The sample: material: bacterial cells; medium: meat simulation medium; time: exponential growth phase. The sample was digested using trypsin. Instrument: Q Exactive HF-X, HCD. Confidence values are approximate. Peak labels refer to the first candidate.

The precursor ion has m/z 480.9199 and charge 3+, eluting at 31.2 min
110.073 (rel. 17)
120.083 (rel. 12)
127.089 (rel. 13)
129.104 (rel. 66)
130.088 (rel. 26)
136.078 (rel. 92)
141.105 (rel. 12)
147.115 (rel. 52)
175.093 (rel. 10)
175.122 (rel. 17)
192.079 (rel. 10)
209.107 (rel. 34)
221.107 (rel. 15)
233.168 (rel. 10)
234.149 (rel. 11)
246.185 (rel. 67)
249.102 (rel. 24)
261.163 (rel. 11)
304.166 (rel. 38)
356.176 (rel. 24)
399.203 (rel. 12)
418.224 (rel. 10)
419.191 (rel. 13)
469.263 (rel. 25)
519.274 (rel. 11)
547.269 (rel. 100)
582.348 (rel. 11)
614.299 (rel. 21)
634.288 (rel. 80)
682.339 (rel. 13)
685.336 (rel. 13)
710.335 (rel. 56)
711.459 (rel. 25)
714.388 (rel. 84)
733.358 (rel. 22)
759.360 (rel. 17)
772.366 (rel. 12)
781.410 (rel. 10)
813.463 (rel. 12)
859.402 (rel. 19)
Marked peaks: 147.115 (y1), 399.203 (y3), 614.299 (y5), 685.336 (y6), 772.366 (y7), 859.402 (y8), 209.107 (b2), 356.176 (b3), 469.263 (b4), 582.348 (b5), 129.104 (y1-H2O), 130.088 (y1-NH3), 110.073 (immonium H), 120.083 (immonium F)
Sequences that fit:
1) AHFLISSASQHDK: 99%
Precursor mass error: +15.3 ppm
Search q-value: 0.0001
Neutral mass: 1439.738 Da
Stretches of unproven order: A1-H2, S9-Q10, H11-D12